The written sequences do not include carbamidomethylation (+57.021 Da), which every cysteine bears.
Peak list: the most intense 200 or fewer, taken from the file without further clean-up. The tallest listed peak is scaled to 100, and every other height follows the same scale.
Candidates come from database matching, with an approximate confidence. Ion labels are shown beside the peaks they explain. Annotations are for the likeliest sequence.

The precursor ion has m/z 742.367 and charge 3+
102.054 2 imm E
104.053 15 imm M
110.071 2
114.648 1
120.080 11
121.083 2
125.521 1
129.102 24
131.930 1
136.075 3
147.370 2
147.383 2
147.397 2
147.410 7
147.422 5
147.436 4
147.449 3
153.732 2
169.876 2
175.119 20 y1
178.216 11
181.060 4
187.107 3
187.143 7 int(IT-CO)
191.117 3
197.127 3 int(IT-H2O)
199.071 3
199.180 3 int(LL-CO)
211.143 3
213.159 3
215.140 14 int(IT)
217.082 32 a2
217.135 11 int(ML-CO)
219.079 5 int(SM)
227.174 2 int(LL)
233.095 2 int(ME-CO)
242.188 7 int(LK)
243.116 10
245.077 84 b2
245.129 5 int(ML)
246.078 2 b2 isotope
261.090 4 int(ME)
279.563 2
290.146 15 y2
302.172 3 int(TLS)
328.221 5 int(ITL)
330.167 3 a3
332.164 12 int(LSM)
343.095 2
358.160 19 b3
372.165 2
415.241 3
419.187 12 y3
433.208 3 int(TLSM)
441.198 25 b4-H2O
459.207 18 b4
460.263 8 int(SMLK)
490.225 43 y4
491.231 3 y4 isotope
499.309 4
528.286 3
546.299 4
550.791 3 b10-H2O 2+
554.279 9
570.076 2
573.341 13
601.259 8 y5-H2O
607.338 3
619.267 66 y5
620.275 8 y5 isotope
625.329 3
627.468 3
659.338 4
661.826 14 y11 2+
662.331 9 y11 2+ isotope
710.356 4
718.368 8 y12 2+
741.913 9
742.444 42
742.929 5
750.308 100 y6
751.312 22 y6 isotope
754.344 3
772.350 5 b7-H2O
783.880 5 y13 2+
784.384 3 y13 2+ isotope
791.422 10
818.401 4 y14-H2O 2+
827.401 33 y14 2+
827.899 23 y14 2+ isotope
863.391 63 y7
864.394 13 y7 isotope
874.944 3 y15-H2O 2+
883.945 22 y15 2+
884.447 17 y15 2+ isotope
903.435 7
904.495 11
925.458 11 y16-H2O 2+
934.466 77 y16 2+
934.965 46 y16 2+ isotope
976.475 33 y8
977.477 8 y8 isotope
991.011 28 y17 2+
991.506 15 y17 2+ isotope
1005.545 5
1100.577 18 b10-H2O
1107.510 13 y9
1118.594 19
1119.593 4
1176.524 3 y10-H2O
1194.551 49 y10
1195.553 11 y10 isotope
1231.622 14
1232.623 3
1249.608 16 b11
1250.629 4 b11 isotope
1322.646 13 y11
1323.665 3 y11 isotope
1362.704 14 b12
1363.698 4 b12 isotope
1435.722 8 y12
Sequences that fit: {"DEITLSMLKSMLLMEAEDR": "near certain"}
Modified residues: none; Elemental formula: C93H161N23O33S3; Calculated mass: 2224.0789 Da; Matched intensity: 79%; Backbone bonds with an ion: 17 of 18; Order not fixed by the main ion series: D1-E2

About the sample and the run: Instrument used: Orbitrap Fusion ETD. Fragmentation used: HCD. Source: synthetic peptides.